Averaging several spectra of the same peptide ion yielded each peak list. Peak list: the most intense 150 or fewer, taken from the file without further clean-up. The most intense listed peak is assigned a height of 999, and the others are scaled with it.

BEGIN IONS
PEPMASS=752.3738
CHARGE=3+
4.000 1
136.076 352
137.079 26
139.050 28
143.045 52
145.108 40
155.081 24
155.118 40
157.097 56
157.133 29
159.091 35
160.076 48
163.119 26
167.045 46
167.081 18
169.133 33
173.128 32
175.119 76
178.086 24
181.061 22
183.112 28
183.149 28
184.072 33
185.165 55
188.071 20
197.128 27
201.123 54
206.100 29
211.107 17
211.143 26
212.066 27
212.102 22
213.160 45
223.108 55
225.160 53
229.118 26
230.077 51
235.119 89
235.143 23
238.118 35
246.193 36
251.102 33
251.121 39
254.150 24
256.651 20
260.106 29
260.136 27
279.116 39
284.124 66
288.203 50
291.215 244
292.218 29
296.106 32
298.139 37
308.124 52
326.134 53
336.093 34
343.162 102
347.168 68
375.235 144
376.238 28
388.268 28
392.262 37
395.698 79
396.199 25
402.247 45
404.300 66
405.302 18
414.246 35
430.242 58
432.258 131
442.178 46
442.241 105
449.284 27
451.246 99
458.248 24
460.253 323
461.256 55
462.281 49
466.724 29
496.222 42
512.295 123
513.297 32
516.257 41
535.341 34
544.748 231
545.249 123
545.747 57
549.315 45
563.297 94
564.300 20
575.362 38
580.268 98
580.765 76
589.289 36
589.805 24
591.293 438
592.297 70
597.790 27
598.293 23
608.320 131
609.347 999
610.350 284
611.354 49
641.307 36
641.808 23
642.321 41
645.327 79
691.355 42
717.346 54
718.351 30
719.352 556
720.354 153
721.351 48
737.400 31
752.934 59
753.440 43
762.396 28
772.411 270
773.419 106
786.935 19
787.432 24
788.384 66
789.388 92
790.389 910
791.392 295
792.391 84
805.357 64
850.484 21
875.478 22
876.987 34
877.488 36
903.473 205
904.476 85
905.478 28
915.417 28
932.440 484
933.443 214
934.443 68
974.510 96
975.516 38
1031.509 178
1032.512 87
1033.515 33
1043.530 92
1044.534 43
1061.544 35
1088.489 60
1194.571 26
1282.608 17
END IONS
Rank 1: [+144.1021]-DSLMQALASYVC[+57.0215]YPHSLR (prob. 0.99)
Elemental formula: C96[13C]3H155N26[15N]O29S2; Residues the ladder does not order: none
Peak identities: 136.08 imm Y, 137.08 imm Y isotope, 145.11 tag ion, 173.13 internal SL-CO, 175.12 y_1, 183.11 internal SL-H2O, 201.12 internal SL, 223.11 internal SY-CO, 235.12 internal PH, 251.10 internal SY, 256.65 y_4++, 260.11 internal MQ, 260.14 b_1, 288.20 y_2, 347.17 b_2, 375.24 y_3, 376.24 y_3 isotope, 432.26 a_3, 442.24 b_3-H2O, 460.25 b_3, 461.26 b_3 isotope, 466.72 y_7++, 512.30 y_4, 513.30 y_4 isotope, 516.26 y_8++, 563.30 a_4, 564.30 a_4 isotope, 591.29 b_4, 592.30 b_4 isotope, 597.79 y_9++, 598.29 y_9++ isotope, 609.35 y_5, 610.35 y_5 isotope, 611.35 y_5 2nd isotope, 641.31 y_10++, 641.81 y_10++ isotope, 691.36 a_5, 719.35 b_5, 720.35 b_5 isotope, 721.35 b_5 2nd isotope, 762.40 a_6, 772.41 y_6, 773.42 y_6 isotope, 790.39 b_6, 791.39 b_6 isotope, 792.39 b_6 2nd isotope, 875.48 a_7, 903.47 b_7, 904.48 b_7 isotope, 905.48 b_7 2nd isotope, 915.42 y_7-NH3, 932.44 y_7, 933.44 y_7 isotope, 934.44 y_7 2nd isotope, 974.51 b_8, 975.52 b_8 isotope, 1031.51 y_8, 1032.51 y_8 isotope, 1033.52 y_8 2nd isotope, 1043.53 b_9-H2O, 1044.53 b_9-H2O isotope, 1061.54 b_9, 1194.57 y_9

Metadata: Taxon: Plasmodium falciparum. Fragmented by HCD.